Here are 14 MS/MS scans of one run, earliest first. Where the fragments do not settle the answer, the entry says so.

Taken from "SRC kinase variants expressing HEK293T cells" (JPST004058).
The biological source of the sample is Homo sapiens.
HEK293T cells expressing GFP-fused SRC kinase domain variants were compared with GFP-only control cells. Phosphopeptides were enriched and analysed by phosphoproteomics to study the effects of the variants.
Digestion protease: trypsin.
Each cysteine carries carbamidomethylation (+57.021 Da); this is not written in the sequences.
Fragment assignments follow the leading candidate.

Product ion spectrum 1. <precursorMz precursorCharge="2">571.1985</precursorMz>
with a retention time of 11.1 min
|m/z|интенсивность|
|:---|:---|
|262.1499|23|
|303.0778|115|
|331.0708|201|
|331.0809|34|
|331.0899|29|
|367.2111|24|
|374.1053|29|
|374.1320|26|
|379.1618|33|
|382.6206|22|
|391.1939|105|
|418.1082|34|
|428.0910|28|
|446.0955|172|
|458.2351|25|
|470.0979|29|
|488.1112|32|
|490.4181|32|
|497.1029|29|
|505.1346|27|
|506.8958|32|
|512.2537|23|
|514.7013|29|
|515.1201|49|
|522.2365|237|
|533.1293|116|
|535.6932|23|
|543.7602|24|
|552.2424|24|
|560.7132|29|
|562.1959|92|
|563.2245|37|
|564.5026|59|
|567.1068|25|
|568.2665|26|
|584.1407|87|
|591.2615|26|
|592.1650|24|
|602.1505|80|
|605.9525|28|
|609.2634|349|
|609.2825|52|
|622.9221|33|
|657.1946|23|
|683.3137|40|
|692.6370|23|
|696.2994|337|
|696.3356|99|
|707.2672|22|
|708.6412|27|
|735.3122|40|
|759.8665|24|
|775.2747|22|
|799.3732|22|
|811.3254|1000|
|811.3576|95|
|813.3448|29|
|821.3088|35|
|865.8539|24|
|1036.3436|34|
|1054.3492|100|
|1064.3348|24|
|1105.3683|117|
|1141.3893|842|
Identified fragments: y2 (262.1499), y3 (391.1939), y4 (522.2365), y5 (609.2634), y6 (696.2994), y7 (811.3254), y8 (1054.3492), b2 (331.0708), b3 (446.0955), b4 (533.1293), y5-18 (591.2615), y8-18 (1036.3436), b3-18 (428.0910), b4-18 (515.1201), b5-18 (602.1505), a2 (303.0778), a3 (418.1082), a4 (505.1346), precursor-18^2 (562.1959), precursor (1141.3893)
Call: SY[Phospho]DSSMESR
Confidence: 99%
Chemical formula: C41H65N12O22PS; Theoretical neutral mass: 1140.3795 Da; Error: +2.6 ppm; Backbone bonds with an ion: 7 of 8; Observed mass: 1140.382 Da

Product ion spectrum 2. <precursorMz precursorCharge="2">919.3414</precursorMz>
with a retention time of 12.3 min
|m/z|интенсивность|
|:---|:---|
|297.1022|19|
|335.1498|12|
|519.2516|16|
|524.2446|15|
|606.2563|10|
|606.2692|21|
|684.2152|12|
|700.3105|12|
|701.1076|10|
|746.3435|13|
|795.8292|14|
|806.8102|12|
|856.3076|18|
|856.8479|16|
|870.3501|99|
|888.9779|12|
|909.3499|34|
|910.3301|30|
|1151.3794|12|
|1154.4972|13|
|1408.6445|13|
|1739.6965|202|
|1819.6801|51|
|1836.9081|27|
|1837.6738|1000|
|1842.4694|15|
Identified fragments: y2 (335.1498), y5 (606.2692), b6 (684.2152), precursor-98^2 (870.3501), precursor-18^2 (910.3301), precursor (1837.6738)
Call: KSDAS[Phospho]DMNSDTSPSCR
Confidence: 20%
Could also be: KS[Phospho]DASDMNSDTSPSCR (prob. 15%); KSDASDMNS[Phospho]DTSPSCR (prob. 10%); KSDASDMNSDT[Phospho]SPSCR (prob. 5%)
These differ only in where the modification sits.
Observed mass: 1836.668 Da

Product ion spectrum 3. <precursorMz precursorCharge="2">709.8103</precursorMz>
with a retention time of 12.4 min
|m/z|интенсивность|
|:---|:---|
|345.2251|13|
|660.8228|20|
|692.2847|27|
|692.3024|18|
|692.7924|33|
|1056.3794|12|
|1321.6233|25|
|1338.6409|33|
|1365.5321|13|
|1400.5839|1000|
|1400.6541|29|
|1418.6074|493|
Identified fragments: y3 (345.2251), b8-18 (1056.3794), precursor-98^2 (660.8228), precursor (1418.6074)
Call: QSNETY[Phospho]RDAVR
Confidence: 40%
Could also be: QS[Phospho]NETYRDAVR (prob. 10%); QSNET[Phospho]YRDAVR (prob. 5%)
These differ only in where the modification sits.
Observed mass: 1417.606 Da

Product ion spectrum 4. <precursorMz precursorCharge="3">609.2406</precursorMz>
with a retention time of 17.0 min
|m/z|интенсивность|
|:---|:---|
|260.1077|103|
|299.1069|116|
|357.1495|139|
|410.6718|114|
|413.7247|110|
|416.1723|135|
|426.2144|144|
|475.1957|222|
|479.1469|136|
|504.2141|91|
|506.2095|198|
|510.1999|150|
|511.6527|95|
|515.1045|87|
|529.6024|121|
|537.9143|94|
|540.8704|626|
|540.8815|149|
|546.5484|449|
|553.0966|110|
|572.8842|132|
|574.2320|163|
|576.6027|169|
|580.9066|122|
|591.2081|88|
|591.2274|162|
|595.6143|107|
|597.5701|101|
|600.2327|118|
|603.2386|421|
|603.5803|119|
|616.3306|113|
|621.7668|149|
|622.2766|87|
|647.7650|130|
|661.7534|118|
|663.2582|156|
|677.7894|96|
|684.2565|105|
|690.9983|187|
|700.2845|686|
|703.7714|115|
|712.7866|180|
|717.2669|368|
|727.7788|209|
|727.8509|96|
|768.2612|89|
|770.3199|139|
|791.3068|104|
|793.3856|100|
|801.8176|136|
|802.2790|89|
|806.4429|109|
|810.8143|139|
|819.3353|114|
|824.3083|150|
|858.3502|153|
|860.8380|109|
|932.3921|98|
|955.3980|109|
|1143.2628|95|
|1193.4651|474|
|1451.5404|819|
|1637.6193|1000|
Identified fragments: y8^2 (475.1957), y10 (1193.4651), y11^2 (661.7534), y12 (1451.5404), y13 (1637.6193), y13^3 (546.5484), b4 (504.2141), y8-98^2 (426.2144), y12-18^2 (717.2669), y13-98^2 (770.3199), y14-18^2 (860.8380), precursor-18^3 (603.2386)
Call: STWEEEDSGYGSS[Phospho]RR
Confidence: 30%
Could also be: STWEEEDSGYGS[Phospho]SRR (prob. 25%); STWEEEDS[Phospho]GYGSSRR (prob. 25%); STWEEEDSGY[Phospho]GSSRR (prob. 5%)
These differ only in where the modification sits.
Observed mass: 1824.700 Da

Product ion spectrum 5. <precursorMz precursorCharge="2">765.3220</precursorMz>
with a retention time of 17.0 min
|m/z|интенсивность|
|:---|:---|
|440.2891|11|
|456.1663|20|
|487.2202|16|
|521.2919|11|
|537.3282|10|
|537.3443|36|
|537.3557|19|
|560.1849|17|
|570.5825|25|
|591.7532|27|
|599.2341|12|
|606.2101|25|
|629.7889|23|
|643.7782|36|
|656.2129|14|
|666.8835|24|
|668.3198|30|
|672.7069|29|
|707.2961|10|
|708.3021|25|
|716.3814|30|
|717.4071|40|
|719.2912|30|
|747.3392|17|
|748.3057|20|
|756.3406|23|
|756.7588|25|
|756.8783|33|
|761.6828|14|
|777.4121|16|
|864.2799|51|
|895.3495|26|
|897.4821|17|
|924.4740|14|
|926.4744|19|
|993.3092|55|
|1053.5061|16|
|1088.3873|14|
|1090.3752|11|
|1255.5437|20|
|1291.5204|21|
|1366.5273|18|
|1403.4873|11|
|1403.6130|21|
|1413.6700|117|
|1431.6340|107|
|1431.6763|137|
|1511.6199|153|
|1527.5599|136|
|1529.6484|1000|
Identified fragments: y4 (440.2891), y5 (537.3443), y8 (924.4740), y9 (1053.5061), y11 (1291.5204), b7 (864.2799), b8 (993.3092), b9 (1090.3752), y7-18 (777.4121), b8-98 (895.3495), precursor (1529.6484)
Call: HTS[Phospho]AEEEEPPPVK
Confidence: 45%
Could also be: HT[Phospho]SAEEEEPPPVK (prob. 45%)
These differ only in where the modification sits.
Observed mass: 1528.629 Da

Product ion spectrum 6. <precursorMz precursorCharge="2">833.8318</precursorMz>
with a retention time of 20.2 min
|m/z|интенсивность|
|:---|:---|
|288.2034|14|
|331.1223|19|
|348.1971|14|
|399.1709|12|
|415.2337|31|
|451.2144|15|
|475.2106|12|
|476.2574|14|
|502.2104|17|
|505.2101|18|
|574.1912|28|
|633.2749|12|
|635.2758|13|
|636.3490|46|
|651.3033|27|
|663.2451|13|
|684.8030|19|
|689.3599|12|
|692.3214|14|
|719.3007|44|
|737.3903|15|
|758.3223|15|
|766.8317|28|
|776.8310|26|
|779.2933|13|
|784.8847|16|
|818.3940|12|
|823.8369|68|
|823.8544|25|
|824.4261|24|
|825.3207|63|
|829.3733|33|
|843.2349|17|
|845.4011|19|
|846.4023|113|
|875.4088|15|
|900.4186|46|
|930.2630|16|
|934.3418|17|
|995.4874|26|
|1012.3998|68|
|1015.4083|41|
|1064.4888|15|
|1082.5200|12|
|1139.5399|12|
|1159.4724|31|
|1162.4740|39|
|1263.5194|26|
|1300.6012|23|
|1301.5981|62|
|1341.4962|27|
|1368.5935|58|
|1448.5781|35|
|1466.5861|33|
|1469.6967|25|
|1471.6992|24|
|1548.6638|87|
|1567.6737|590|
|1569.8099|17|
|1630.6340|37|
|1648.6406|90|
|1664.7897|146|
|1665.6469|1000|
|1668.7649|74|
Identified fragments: y2 (288.2034), y5 (636.3490), y6 (737.3903), y7 (824.4261), y9 (995.4874), y10 (1082.5200), y11 (1139.5399), y13 (1466.5861), b8 (843.2349), b9 (930.2630), y13-98 (1368.5935), y13-18 (1448.5781), y13-98^2 (684.8030), b6-98 (574.1912), precursor-17^2 (825.3207)
Call: AES[Phospho]CGSGNSTGYQIR
Confidence: 85%
Chemical formula: C62H100N21O29PS; Theoretical neutral mass: 1665.6454 Da; Error: +2.2 ppm; Backbone bonds with an ion: 8 of 14; Observed mass: 1665.649 Da

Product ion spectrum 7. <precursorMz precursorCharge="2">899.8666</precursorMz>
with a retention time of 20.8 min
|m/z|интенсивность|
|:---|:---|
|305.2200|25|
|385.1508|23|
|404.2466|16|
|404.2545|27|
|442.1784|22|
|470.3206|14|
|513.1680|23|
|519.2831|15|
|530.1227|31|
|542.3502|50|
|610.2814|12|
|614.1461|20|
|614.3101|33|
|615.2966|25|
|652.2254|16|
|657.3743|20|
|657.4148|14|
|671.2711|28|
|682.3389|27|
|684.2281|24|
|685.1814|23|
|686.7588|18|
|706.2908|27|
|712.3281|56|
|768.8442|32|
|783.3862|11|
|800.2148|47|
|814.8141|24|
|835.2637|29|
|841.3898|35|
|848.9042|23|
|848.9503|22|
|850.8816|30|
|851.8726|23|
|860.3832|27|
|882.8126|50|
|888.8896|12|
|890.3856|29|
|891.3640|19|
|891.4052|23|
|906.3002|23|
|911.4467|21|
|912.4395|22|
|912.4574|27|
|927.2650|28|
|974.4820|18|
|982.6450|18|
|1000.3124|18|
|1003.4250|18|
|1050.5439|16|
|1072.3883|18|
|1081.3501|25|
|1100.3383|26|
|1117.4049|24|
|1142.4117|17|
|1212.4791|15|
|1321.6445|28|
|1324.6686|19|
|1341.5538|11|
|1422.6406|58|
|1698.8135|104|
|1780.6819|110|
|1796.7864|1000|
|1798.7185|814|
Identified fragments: y4 (404.2466), y5 (519.2831), y6 (682.3389), y7 (783.3862), y8 (911.4467), y12^2 (706.2908), b6-17 (685.1814), b7-17 (800.2148), b10-17 (1100.3383), precursor-98^2 (850.8816), precursor (1798.7185)
Call: QGSDAY[Phospho]DAQTYDVASK
Confidence: 85%
Chemical formula: C72H108N19O33P; Theoretical neutral mass: 1797.7095 Da; Error: +5.1 ppm; Backbone bonds with an ion: 6 of 15; Observed mass: 1797.719 Da

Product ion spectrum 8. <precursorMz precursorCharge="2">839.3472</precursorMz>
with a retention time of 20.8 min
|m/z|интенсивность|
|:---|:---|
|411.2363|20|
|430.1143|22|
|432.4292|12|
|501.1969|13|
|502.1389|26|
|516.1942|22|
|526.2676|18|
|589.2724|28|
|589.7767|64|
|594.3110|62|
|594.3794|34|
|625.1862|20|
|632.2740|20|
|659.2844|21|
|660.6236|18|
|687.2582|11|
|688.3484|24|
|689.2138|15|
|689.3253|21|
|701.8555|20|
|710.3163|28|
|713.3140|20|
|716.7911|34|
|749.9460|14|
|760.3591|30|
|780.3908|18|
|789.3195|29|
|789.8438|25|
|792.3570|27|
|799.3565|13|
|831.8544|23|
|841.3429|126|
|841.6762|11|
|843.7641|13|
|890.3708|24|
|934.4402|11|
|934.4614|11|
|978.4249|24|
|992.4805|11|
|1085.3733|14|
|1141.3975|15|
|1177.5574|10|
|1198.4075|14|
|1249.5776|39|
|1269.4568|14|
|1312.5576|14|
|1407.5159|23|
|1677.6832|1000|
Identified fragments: y6 (594.3110), y7 (780.3908), y9 (934.4614), y12 (1177.5574), y12^2 (589.2724), y14^2 (689.3253), b11 (1141.3975), b12 (1198.4075), b13 (1269.4568), precursor (1677.6832)
Call: Y[Phospho]GEAGEGPGWGGAHPR
Confidence: 90%
Chemical formula: C70H97N22O25P; Theoretical neutral mass: 1676.6733 Da; Error: +3.9 ppm; Backbone bonds with an ion: 8 of 15; Observed mass: 1676.680 Da

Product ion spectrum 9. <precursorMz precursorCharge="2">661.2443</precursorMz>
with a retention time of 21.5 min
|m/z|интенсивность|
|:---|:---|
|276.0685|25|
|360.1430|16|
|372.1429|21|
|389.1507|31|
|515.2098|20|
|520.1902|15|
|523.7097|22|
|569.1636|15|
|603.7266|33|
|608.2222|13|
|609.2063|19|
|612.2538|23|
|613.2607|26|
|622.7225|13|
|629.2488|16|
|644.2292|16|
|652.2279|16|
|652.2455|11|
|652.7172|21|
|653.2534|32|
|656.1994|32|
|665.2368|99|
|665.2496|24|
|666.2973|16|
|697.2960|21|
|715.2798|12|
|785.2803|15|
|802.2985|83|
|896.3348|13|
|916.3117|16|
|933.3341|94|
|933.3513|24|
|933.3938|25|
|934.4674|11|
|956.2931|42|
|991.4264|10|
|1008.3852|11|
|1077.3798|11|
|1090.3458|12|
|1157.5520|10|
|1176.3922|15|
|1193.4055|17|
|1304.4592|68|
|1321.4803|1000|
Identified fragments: y4 (608.2222), y5 (665.2368), y6 (802.2985), y7 (933.3341), y8^2 (523.7097), y9^2 (603.7266), b2 (276.0685), b3 (389.1507), b4 (520.1902), y6-17 (785.2803), y7-17 (916.3117), y8-17^2 (515.2098), precursor-98^2 (612.2538), precursor-18^2 (652.2455), precursor-17^2 (652.7172), precursor (1321.4803)
Call: DCIMHGY[Phospho]MSK
Confidence: 75%
Could also be: DCIMHGYMS[Phospho]K (prob. 20%)
These differ only in where the modification sits.
Observed mass: 1320.474 Da

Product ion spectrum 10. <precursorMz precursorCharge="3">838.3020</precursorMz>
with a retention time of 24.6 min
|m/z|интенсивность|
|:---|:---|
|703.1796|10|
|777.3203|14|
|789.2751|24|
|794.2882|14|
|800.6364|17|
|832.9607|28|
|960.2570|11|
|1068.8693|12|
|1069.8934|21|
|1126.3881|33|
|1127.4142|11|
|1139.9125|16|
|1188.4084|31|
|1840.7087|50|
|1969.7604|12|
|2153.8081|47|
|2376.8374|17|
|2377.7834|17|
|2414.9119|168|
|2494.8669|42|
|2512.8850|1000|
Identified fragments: y11^2 (777.3203), y14 (1840.7087), y15 (1969.7604), y16^2 (1068.8693), y17^2 (1126.3881), y18^3 (789.2751), b8 (960.2570), y17-98 (2153.8081), precursor (2512.8850)
Call: FNDS[Phospho]EGDDTEETEDY[Phospho]RQFR
Confidence: 75%
Could also be: FNDS[Phospho]EGDDT[Phospho]EETEDYRQFR (prob. 5%); FNDS[Phospho]EGDDTEET[Phospho]EDYRQFR (prob. 5%)
These differ only in where the modification sits.
Observed mass: 2511.884 Da

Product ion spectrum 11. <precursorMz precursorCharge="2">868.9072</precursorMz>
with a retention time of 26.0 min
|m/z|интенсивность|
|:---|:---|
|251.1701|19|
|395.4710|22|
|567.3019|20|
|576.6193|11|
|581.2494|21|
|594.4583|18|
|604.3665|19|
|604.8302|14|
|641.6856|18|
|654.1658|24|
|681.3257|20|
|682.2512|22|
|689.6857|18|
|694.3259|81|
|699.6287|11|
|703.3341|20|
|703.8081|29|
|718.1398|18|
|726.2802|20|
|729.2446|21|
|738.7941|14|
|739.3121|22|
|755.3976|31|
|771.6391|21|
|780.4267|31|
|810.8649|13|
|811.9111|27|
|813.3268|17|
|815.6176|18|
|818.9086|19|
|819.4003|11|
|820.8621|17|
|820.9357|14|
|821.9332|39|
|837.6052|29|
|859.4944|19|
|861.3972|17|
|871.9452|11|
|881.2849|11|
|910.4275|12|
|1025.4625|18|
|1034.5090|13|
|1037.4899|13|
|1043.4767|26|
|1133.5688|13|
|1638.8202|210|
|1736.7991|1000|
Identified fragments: y5 (703.3341), y8 (1043.4767), b4 (581.2494), b5 (694.3259), b11^2 (739.3121), y8-18 (1025.4625), precursor (1736.7991)
Call: RKS[Phospho]ELPQDVY[Phospho]TIK
Confidence: 75%
Could also be: RKS[Phospho]ELPQDVYT[Phospho]IK (prob. 10%)
These differ only in where the modification sits.
Observed mass: 1735.800 Da

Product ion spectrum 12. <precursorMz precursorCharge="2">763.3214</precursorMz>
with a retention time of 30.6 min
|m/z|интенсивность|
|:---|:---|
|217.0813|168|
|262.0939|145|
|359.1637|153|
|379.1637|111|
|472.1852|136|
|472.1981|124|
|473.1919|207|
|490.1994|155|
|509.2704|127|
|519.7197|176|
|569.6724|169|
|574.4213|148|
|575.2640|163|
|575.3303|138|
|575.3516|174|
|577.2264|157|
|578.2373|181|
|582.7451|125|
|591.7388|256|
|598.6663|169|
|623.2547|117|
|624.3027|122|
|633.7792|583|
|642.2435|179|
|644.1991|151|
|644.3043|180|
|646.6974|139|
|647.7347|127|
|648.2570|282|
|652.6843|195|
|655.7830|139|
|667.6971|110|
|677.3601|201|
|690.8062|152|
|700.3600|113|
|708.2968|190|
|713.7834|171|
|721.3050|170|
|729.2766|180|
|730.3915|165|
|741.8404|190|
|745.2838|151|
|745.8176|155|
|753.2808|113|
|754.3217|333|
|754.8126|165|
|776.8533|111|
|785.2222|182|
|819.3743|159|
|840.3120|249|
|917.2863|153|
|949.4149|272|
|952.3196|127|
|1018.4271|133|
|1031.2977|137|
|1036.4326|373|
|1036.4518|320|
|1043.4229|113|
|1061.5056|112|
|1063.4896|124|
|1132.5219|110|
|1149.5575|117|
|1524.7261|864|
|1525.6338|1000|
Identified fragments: y5 (575.3303), y7 (949.4149), y8 (1036.4326), y9^2 (582.7451), b4 (490.1994), b5 (577.2264), y8-18 (1018.4271), b4-18 (472.1852), precursor-18^2 (754.3217), precursor-17^2 (754.8126)
Call: METQSMY[Phospho]VSELK
Confidence: 90%
Chemical formula: C61H101N14O25PS2; Theoretical neutral mass: 1524.6241 Da; Error: +2.7 ppm; Backbone bonds with an ion: 4 of 11; Observed mass: 1524.628 Da

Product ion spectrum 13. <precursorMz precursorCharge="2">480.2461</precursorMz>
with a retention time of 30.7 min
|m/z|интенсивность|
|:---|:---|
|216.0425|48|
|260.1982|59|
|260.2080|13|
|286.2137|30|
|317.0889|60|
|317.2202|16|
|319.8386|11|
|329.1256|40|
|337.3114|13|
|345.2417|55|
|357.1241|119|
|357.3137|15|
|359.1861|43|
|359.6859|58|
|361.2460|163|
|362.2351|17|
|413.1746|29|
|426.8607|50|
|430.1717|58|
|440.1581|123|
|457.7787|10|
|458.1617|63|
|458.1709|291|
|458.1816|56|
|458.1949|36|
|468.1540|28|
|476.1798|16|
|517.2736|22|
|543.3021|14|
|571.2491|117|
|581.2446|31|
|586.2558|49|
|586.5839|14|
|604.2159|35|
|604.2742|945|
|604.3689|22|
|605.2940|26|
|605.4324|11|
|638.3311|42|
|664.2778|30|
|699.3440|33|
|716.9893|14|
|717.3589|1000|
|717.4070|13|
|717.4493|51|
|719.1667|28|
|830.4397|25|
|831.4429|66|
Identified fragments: y2 (260.1982), y3 (361.2460), y4 (604.2742), y5 (717.3589), y5^2 (359.1861), y6 (830.4397), y4-18 (586.2558), y5-18 (699.3440), b4-18 (581.2446), int. IY[Phospho]-28 (329.1256), int. IY[Phospho] (357.1241), int. IY[Phospho]T-18 (440.1581), int. IY[Phospho]T (458.1709), immonium Y(ph) (216.0425)
Call: EIIY[Phospho]TLK
Confidence: 50%
Could also be: EILY[Phospho]TLK (prob. 50%)
Mass alone cannot separate the I and L versions.
Observed mass: 958.478 Da

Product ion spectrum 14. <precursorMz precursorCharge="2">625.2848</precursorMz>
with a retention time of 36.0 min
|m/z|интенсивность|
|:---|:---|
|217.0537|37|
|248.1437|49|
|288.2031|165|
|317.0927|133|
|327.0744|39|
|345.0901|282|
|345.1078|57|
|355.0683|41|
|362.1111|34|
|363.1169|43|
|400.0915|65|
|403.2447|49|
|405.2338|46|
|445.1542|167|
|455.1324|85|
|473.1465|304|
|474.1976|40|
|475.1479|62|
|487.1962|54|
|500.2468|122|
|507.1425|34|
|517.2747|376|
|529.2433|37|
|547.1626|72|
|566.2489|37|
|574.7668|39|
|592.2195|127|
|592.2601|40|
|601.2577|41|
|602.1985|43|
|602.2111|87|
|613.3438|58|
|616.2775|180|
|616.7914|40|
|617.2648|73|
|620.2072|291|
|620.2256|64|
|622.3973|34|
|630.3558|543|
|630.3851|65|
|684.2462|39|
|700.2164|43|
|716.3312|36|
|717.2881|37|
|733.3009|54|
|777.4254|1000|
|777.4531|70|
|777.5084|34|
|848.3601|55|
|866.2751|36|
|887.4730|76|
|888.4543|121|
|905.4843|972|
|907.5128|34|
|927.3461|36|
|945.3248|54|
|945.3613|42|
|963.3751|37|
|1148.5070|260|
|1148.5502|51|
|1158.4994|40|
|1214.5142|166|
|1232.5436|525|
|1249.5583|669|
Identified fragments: y2 (288.2031), y4 (517.2747), y5 (630.3558), y6 (777.4254), y7 (905.4843), y8 (1148.5070), y8^2 (574.7668), b2 (345.0901), b3 (473.1465), b4 (620.2072), b5 (733.3009), y4-17 (500.2468), y7-18 (887.4730), y7-17 (888.4543), y8-17^2 (566.2489), b2-18 (327.0744), b3-18 (455.1324), b4-18 (602.1985), b7-17 (945.3248), a2 (317.0927), a3 (445.1542), a4 (592.2195), precursor-18^2 (616.2775), precursor (1249.5583)
Call: TY[Phospho]QFLNDIR
Confidence: 99%
Chemical formula: C53H81N14O19P; Theoretical neutral mass: 1248.5540 Da; Error: +0.8 ppm; Backbone bonds with an ion: 6 of 8; Observed mass: 1248.555 Da